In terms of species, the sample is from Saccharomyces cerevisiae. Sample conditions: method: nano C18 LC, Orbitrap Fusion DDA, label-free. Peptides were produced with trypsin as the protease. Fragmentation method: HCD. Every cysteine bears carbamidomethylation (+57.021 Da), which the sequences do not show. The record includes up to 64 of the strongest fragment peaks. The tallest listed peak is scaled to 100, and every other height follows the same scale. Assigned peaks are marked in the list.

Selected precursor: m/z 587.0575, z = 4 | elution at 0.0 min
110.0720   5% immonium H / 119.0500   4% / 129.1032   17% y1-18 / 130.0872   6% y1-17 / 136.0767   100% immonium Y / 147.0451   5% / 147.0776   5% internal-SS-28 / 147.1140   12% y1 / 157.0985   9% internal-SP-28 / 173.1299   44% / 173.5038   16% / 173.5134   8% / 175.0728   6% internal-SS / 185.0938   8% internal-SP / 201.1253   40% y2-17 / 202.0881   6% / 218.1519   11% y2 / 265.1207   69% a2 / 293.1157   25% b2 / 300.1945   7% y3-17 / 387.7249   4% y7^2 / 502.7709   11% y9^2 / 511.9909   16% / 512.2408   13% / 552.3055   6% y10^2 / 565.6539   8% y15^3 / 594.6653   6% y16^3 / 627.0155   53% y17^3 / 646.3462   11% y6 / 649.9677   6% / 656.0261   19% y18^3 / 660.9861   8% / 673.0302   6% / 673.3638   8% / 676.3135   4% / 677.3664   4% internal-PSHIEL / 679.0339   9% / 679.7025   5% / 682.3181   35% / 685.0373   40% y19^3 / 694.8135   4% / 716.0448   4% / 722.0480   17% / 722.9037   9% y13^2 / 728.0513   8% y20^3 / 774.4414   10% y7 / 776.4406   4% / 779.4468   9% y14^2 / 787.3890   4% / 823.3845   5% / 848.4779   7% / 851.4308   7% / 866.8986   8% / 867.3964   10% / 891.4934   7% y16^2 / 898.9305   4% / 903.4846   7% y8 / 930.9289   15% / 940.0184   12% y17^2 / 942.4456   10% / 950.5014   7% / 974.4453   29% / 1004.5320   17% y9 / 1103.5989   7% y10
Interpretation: YESSPSHIELVVTEKEEAVAK
Chance of being right: 0.99
Mods: none; Formula: C103H165N25O37; Theoretical neutral mass: 2344.1798 Da; Precursor mass error: +9.0 ppm; Cleavages seen: 15 of 20; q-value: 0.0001; Order not shown by the fragments: E9-V11, E16-V19